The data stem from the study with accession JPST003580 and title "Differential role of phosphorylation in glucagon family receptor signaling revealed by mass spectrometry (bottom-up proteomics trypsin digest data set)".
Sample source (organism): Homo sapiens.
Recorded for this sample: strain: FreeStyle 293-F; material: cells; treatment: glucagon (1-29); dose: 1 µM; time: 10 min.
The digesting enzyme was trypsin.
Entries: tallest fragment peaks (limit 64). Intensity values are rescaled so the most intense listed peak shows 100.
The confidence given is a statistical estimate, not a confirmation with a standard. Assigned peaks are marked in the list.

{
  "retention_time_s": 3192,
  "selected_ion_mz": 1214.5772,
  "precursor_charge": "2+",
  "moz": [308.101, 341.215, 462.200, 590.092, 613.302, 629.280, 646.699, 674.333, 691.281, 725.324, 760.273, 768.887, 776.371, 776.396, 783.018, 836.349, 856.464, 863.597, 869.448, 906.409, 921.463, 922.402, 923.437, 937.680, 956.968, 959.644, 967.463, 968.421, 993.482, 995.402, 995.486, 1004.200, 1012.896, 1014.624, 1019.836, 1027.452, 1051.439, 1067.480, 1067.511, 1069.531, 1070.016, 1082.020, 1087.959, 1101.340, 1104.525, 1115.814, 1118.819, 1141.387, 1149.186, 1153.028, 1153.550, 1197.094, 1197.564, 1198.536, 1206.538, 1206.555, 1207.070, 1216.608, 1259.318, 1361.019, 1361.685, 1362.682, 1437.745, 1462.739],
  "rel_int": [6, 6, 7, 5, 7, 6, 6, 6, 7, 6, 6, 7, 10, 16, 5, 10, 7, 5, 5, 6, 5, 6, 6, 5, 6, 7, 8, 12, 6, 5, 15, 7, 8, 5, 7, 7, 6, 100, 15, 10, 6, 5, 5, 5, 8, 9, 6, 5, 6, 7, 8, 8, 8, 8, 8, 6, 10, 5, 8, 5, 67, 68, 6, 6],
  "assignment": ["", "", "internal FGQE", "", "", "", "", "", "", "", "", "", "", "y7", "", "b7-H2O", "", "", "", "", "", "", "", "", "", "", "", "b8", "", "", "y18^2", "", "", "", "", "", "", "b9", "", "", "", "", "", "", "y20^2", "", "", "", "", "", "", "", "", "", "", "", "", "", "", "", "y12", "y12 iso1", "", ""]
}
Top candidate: [Carbamidomethyl]-YAFGQETNVPLNNFSADQVTR
Assignment confidence: tentative
Neutral mass: 2427.140 Da